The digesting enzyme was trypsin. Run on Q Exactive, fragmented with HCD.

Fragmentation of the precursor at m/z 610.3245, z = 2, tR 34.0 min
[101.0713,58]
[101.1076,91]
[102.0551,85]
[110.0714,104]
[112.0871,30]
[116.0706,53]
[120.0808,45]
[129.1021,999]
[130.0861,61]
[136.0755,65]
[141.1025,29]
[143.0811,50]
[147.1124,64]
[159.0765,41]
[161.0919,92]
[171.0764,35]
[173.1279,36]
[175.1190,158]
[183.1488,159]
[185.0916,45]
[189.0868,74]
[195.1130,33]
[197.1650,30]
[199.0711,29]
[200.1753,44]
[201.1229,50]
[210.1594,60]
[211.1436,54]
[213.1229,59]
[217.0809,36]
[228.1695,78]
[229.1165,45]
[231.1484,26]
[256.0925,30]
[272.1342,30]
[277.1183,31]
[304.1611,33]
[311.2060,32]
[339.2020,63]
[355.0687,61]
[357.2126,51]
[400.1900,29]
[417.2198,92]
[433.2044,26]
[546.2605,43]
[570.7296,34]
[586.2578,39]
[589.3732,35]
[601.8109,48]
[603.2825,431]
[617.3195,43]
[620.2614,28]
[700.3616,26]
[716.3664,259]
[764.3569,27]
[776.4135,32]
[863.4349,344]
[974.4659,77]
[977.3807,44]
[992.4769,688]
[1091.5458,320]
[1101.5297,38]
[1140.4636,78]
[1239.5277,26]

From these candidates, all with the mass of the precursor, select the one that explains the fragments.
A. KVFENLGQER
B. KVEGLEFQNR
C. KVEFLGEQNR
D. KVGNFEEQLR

C

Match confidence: near certain
Fragment ions: 101.0713 -> imm(Q), 101.1076 -> a1, 102.0551 -> imm(E), 112.0871 -> imm(R-NH3), 120.0808 -> imm(F), 175.1190 -> y1, 200.1753 -> a2, 201.1229 -> internal VE-CO, 210.1594 -> b2-H2O, 211.1436 -> b2-NH3, 228.1695 -> b2, 229.1165 -> internal VE, 272.1342 -> y2-NH3, 277.1183 -> internal EF, 339.2020 -> b3-H2O, 357.2126 -> b3, 400.1900 -> y3-NH3, 417.2198 -> y3, 546.2605 -> y4, 586.2578 -> y5-NH3, 601.8109 -> precursor-NH3(2+), 603.2825 -> y5, 716.3664 -> y6, 863.4349 -> y7, 974.4659 -> y8-H2O, 992.4769 -> y8, 1091.5458 -> y9